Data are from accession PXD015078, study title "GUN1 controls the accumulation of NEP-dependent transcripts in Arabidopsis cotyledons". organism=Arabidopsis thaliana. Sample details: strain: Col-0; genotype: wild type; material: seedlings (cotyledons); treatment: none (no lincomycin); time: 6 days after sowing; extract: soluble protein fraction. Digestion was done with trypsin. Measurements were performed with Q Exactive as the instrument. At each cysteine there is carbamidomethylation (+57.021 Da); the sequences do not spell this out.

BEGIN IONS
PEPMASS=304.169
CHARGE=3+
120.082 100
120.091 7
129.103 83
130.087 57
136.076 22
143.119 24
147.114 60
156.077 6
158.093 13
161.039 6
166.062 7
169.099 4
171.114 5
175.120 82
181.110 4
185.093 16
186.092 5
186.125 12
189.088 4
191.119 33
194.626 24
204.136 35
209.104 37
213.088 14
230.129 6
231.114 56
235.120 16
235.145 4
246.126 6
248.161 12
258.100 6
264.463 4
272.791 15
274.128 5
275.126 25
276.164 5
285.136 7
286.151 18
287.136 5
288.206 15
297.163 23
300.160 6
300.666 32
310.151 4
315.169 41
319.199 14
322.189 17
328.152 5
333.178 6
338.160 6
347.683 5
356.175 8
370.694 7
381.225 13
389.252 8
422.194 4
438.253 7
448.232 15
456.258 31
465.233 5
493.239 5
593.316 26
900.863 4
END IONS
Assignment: VAFHHATK 0.99
Modified residues: none
Chemical formula: C42H63N13O10
Observed mass: 909.485 Da
Order not shown by the fragments: V1-A2
Peak identities:
imm(F) 120.08
y1-H2O 129.10
y1-NH3 130.09
a2 143.12
y1 147.11
b2 171.11
y2 248.16
y5++ 297.16
internal HAT 310.15
y3 319.20
internal AFH 356.18
y6++ 370.69
internal FHH 422.19
y4-H2O 438.25
y4 456.26
y5 593.32